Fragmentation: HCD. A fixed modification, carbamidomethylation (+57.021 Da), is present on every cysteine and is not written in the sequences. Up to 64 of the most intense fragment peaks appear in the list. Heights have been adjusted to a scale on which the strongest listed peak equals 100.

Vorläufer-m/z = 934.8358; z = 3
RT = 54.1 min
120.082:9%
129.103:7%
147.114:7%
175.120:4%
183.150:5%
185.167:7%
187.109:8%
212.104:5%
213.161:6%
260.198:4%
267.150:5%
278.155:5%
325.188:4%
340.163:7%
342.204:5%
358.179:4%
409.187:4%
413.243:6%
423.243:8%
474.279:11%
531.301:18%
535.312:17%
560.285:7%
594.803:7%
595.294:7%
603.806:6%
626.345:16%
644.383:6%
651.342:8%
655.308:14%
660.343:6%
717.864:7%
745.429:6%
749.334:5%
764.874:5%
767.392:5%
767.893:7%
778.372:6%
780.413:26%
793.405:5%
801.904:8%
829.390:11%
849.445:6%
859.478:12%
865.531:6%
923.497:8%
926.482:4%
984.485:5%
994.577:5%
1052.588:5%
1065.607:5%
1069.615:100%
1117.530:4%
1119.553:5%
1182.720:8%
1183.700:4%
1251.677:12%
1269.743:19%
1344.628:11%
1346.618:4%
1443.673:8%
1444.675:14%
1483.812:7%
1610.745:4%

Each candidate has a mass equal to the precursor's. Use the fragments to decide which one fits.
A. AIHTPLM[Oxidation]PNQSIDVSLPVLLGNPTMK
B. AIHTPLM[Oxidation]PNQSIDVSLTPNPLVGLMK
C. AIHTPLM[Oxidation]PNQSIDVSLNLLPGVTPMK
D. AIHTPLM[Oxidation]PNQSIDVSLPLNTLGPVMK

D, namely AIHTPLM[Oxidation]PNQSIDVSLPLNTLGPVMK.

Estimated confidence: secure
Explained peaks:
y(1)-H2O 129.103
y(1) 147.114
internal-VS 187.109
internal-PN 212.104
y(2) 278.155
internal-PLN 325.188
internal-PNQ 340.163
internal-PLM[Oxidation] 358.179
b(4) 423.243
y(4) 474.279
y(5) 531.301
y(10)^2 535.312
b(10)^2 560.285
b(11)-H2O^2 594.803
b(11)-NH3^2 595.294
b(11)^2 603.806
y(6) 644.383
b(12)-H2O^2 651.342
internal-PNQSID 655.308
b(12)^2 660.343
b(13)^2 717.864
y(7) 745.429
b(14)^2 767.392
b(14)^2 iso1 767.893
b(7) 780.413
b(15)-H2O^2 801.904
y(8) 859.478
y(10)-NH3 1052.588
y(10) 1069.615
b(10) 1119.553
y(11) 1182.720
y(12) 1269.743
y(14) 1483.812